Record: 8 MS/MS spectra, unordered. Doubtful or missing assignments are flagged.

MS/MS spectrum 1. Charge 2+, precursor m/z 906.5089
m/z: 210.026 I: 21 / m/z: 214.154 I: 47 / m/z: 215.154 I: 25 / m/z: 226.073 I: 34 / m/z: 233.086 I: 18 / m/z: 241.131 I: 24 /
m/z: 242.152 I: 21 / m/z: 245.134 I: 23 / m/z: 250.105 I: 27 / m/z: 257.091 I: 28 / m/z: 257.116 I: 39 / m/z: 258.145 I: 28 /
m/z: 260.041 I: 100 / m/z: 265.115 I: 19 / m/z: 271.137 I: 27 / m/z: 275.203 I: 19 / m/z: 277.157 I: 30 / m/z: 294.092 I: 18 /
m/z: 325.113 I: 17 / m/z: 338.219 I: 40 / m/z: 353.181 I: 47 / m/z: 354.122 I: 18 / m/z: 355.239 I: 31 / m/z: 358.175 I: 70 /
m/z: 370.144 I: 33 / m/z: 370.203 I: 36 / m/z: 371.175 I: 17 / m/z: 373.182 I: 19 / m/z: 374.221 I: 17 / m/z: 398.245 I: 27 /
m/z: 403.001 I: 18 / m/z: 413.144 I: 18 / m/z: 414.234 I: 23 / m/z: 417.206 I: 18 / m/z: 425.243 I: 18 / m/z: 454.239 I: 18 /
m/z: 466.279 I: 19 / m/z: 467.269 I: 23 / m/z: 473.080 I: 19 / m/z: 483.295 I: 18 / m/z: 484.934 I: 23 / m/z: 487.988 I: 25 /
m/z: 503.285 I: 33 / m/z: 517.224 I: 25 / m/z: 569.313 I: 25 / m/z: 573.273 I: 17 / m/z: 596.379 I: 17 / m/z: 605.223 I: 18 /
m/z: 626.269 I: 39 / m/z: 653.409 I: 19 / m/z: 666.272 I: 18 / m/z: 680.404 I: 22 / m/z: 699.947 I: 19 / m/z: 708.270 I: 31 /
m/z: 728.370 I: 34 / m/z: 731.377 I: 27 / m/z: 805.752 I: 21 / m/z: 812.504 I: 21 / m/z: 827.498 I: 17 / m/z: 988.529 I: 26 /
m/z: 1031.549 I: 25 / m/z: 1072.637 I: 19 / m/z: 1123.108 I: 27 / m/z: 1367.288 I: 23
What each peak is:
503.29 y4
988.53 y9
242.15 b2
355.24 b3
483.30 b4
596.38 b5
258.15 y2-H2O
214.15 a2
ID: QLLQLDISGLEVNLEK
Posterior probability: 90%

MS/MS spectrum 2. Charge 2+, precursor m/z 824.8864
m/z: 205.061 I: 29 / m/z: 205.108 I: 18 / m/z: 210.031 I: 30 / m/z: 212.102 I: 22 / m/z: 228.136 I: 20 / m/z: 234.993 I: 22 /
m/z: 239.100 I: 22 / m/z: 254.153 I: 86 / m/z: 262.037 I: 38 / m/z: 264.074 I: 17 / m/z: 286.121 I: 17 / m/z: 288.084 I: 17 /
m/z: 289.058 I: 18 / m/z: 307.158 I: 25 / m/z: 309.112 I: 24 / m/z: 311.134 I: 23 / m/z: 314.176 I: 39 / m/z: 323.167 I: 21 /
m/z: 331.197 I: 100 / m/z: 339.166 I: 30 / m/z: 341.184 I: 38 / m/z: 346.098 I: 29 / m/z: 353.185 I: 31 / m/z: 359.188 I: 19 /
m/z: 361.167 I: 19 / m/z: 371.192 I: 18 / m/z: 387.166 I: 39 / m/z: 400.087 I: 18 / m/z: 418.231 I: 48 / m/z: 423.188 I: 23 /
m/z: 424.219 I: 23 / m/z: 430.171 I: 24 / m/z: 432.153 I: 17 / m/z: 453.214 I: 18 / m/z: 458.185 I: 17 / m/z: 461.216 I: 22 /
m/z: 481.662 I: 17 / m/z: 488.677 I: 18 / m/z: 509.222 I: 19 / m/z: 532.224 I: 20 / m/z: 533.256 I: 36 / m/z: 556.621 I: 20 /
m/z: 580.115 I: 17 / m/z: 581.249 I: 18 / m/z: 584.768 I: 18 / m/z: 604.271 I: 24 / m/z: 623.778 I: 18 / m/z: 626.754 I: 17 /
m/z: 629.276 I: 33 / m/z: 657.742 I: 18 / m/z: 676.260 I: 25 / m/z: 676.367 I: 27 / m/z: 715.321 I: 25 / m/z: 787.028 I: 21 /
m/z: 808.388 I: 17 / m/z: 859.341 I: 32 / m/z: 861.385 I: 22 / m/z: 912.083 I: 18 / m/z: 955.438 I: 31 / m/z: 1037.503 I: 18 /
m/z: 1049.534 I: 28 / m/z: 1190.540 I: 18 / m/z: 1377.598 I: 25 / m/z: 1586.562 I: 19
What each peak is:
331.20 y3
418.23 y4
533.26 y5
955.44 y9
1377.60 y13
359.19 b4
314.18 y3-NH3
254.15 b3-H2O
341.18 b4-H2O
423.19 int STFS
ID: ASLSTFSSTFSDSPSK
Posterior probability: 90%

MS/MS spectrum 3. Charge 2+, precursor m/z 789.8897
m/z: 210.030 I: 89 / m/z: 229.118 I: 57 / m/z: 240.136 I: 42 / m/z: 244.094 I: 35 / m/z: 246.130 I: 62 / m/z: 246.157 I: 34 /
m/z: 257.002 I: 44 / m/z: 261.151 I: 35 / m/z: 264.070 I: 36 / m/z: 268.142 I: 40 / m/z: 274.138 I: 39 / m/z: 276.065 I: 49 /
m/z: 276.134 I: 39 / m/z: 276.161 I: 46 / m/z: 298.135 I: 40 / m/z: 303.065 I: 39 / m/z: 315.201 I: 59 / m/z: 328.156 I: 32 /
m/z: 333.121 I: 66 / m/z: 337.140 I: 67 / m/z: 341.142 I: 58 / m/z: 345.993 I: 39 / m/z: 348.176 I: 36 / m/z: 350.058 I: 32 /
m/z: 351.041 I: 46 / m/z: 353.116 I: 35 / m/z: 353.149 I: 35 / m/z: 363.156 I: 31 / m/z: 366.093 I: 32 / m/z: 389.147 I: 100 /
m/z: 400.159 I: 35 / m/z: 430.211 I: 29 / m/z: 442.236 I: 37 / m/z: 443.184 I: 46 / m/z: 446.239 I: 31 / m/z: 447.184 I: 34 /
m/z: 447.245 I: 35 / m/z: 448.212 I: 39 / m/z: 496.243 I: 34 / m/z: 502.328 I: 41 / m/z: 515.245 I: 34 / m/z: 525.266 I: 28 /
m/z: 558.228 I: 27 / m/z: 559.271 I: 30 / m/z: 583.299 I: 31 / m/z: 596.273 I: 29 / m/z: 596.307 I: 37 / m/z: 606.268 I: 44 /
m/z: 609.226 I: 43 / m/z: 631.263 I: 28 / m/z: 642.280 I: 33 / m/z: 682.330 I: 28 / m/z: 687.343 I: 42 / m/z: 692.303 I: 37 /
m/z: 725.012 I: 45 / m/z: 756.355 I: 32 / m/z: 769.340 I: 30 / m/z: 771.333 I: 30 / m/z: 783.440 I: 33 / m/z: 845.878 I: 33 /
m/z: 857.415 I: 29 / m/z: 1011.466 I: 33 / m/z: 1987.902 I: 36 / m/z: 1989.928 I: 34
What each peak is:
502.33 y4
446.24 y7++
229.12 b2
389.15 b3
631.26 b5
771.33 b7-CH4SO
ID: IDC[+57.0215]LEGM[+15.9949]LELEKL
Posterior probability: 90%

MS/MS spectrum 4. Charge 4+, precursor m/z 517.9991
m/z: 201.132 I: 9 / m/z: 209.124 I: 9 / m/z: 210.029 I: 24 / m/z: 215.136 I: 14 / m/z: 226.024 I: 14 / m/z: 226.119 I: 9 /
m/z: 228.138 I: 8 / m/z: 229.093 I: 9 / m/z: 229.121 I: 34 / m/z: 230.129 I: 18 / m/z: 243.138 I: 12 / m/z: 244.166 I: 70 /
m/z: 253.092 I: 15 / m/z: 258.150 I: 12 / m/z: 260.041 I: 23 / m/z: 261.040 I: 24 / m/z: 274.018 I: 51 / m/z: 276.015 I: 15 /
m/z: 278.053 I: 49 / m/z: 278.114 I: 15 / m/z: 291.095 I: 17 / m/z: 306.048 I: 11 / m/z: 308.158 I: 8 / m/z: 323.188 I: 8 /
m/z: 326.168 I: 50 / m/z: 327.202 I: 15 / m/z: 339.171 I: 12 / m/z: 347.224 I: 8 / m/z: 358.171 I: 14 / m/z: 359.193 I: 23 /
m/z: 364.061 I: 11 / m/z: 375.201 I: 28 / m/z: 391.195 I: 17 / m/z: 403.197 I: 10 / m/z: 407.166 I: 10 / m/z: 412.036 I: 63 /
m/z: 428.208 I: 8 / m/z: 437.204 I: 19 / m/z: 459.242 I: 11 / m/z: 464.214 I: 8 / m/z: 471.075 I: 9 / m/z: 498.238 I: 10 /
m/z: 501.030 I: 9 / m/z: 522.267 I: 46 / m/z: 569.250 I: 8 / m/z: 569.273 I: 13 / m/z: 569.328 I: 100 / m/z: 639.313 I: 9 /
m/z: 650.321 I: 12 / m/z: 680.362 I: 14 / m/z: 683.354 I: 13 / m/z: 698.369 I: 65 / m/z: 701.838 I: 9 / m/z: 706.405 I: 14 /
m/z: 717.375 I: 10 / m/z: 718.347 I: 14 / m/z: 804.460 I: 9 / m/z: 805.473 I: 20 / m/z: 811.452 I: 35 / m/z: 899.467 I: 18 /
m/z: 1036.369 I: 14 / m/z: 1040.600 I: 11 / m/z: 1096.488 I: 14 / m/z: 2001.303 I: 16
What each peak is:
375.20 y3
522.27 y4
650.32 y5
428.21 b4
639.31 b6
358.17 y3-NH3
ID: AEINNPEVQYNFQFNNK
Posterior probability: 90%

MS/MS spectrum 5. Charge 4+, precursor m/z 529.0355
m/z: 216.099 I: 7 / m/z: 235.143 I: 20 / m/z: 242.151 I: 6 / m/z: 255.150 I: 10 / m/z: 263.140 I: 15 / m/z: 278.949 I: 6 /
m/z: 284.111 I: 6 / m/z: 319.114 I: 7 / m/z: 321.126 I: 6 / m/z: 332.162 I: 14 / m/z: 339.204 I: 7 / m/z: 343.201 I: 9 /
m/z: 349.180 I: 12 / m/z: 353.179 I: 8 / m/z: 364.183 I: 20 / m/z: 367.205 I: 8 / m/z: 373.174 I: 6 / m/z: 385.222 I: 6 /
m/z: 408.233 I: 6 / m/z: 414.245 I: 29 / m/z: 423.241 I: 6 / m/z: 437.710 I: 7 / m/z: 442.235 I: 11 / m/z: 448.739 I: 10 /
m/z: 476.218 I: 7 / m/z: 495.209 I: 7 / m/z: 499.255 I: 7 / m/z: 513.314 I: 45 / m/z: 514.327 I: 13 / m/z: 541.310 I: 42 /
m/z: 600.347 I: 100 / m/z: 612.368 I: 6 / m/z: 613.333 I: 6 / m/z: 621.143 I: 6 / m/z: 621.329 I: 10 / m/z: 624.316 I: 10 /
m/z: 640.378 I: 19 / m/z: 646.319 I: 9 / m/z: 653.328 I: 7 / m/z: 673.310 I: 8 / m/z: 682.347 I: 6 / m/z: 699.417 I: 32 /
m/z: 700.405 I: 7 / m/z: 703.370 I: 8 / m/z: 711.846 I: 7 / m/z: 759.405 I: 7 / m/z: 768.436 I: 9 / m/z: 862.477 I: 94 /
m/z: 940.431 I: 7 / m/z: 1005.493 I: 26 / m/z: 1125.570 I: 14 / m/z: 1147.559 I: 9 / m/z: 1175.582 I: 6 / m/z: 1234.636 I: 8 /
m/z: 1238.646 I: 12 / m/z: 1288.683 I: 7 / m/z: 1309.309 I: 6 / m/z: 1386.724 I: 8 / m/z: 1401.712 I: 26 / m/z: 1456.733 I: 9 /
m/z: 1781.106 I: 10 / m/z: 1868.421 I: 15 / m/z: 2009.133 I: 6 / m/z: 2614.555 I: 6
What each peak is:
1175.58 y10
385.22 b3
541.31 b5
640.38 b6
768.44 b7
437.71 y7-NH3++
1456.73 y13-NH3
367.21 b3-H2O
513.31 a5
ID: RLDGVVQVAAVNC[+57.0215]DLNKNK
Posterior probability: 90%

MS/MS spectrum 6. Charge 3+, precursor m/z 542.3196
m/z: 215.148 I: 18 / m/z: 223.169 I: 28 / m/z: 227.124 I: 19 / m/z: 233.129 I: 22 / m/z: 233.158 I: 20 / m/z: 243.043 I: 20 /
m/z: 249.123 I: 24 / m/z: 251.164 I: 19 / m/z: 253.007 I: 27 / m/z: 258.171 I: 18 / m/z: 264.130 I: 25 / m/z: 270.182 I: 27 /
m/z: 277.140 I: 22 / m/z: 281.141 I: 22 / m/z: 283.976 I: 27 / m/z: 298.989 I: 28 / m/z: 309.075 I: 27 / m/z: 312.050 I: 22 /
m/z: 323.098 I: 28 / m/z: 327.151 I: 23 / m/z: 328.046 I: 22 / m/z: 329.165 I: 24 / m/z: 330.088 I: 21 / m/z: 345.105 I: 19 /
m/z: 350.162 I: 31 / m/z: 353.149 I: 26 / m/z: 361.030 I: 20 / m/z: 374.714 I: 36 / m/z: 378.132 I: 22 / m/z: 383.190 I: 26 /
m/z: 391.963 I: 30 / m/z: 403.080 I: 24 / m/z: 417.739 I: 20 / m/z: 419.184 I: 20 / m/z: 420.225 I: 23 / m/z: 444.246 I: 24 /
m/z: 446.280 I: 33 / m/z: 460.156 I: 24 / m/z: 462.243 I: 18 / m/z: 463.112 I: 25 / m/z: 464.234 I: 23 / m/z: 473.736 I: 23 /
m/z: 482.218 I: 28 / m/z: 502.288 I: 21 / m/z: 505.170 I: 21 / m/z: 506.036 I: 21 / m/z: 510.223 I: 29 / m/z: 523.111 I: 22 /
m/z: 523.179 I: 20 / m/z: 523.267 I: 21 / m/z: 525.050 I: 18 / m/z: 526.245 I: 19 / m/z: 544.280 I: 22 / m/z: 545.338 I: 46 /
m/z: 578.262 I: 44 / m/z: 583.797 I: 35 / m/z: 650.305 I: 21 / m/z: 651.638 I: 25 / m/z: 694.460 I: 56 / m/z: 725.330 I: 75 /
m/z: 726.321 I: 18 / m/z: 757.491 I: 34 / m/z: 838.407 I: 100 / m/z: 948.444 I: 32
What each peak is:
694.46 y6
462.24 b4
ID: ISNFDQLLILPPVR
Posterior probability: 60%

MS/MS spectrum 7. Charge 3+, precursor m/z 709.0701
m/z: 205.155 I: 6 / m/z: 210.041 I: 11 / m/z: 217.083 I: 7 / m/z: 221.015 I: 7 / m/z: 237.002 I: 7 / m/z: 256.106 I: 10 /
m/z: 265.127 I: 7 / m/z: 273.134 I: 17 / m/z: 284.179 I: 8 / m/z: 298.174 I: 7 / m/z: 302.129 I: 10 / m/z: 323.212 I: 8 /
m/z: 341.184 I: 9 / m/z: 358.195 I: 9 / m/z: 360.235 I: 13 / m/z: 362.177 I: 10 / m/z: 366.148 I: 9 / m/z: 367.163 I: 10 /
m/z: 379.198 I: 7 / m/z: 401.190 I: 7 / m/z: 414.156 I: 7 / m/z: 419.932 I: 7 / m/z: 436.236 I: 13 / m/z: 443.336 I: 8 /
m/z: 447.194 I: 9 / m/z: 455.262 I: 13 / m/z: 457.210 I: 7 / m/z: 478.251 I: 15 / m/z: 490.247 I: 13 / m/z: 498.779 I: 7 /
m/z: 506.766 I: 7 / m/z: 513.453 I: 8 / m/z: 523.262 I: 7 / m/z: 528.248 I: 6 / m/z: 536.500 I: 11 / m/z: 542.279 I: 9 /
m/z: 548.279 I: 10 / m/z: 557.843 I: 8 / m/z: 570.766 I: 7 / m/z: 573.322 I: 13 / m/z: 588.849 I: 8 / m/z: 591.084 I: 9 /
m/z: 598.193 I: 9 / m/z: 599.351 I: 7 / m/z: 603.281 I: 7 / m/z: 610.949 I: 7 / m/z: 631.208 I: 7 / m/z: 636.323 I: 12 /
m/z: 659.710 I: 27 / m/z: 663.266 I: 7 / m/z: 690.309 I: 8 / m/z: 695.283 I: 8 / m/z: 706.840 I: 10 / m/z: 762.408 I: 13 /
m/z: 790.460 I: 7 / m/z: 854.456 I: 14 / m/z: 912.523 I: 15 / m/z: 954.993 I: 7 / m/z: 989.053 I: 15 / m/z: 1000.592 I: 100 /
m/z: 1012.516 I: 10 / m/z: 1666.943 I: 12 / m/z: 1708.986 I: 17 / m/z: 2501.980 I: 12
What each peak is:
790.46 y6
1000.59 y8
528.25 b5
854.46 b8
1012.52 b10
1708.99 y16-NH3
273.13 a2
ID: NWVGALNVTGLPLNQFILR
Posterior probability: 90%

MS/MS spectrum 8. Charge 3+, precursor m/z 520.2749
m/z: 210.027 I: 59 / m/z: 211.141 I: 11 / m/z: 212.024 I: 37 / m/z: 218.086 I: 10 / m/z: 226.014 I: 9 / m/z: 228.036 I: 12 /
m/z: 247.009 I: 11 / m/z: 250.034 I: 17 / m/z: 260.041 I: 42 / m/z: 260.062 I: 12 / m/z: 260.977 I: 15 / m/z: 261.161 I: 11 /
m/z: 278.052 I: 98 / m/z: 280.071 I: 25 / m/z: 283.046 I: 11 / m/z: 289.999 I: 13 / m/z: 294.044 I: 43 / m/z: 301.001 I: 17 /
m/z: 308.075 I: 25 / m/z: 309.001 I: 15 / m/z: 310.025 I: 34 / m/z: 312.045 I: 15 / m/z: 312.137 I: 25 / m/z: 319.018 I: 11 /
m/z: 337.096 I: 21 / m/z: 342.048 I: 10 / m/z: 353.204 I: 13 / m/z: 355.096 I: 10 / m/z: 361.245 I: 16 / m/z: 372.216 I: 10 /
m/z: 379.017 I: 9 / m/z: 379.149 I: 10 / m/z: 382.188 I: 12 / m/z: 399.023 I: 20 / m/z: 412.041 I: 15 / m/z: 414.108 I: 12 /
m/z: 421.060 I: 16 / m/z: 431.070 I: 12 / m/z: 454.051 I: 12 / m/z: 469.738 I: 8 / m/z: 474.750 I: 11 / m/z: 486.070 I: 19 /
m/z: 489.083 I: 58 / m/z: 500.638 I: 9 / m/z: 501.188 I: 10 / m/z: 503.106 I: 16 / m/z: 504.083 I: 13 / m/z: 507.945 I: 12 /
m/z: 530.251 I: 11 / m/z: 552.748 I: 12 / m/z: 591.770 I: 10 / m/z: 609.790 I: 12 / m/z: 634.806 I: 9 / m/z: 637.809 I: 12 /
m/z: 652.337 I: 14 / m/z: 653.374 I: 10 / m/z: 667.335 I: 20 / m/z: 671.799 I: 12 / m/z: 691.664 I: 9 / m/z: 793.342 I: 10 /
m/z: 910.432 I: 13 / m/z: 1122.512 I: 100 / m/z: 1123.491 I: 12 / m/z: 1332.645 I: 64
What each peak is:
652.34 y5
910.43 y7
1122.51 y9
1332.65 y11
382.19 y6-H2O++
552.75 y9-H2O++
609.79 y10-NH3++
ID: LLPLPDEEYERGK
Posterior probability: 90%

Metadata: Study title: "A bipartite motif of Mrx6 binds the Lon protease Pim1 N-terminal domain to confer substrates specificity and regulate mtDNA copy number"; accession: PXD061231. Sample organism: Saccharomyces cerevisiae. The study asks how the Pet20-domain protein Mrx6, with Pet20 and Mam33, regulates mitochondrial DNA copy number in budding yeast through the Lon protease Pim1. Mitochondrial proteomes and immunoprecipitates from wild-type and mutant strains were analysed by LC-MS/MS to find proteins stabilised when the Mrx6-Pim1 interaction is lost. The proteins underwent trypsin digestion. Spectra were acquired on impact II. These are deconvoluted peaks, so an ion of higher charge, the precursor included, can appear at its 1+ m/z.